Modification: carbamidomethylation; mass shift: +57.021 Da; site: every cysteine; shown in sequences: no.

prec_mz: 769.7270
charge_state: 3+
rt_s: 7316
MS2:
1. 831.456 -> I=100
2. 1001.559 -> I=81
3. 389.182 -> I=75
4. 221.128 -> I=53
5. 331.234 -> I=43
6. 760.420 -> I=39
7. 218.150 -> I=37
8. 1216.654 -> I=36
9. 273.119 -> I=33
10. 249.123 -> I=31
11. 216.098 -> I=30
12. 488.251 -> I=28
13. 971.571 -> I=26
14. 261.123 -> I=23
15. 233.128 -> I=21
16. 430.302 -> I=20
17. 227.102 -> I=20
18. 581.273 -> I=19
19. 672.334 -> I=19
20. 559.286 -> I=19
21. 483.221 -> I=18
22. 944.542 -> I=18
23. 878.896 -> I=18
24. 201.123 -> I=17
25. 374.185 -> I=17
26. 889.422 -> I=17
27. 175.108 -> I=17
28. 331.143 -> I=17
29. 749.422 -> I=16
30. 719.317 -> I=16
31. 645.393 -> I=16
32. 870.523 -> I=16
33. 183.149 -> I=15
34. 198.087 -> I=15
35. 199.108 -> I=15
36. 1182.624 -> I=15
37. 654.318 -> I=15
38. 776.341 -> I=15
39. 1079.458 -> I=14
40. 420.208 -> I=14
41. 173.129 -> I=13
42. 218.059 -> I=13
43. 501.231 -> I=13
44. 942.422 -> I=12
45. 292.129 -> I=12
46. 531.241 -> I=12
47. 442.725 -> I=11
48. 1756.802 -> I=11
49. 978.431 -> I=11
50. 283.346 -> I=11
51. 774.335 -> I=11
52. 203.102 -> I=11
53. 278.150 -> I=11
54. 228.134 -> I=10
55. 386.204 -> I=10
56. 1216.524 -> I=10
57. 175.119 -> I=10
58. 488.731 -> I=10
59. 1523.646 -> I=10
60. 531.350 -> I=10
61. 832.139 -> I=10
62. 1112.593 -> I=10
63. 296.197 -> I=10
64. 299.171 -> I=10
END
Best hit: TTPYQVACGISQGLADNTVIAK
Reliability: 99%
Modified residues: only the fixed ones
Theoretical neutral mass: 2306.1576 Da
Precursor error: +0.7 ppm
Matched intensity: 52%
Bonds covered: 12 of 21
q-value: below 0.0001
Observed mass: 2306.159 Da
Peak labels: y8 (831.46); y10 (1001.56); PYQ internal (389.18); y3 (331.23); y7 (760.42); y2 (218.15); y12 (1216.65); SQG internal (273.12); PYQV internal (488.25); y4 (430.30); b6-H2O (672.33); PYQVA internal (559.29); y9 (944.54); y2-NH3 (201.12); a2 (175.11); VAC internal (331.14); PYQVAC internal (719.32); y6 (645.39); b9 (978.43); b2 (203.10); GISQ internal (386.20); y5 (531.35); y11-NH3 (1112.59); QVA internal (299.17)

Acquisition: In terms of species, the sample is from Dicentrarchus labrax. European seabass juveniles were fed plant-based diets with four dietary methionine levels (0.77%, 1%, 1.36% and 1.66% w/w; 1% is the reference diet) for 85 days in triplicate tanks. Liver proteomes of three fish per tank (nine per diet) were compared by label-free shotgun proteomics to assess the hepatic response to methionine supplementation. Experimental condition: material: liver; time: 85 days of feeding. Peptides were generated by digestion with trypsin. The peptides were measured on Q Exactive.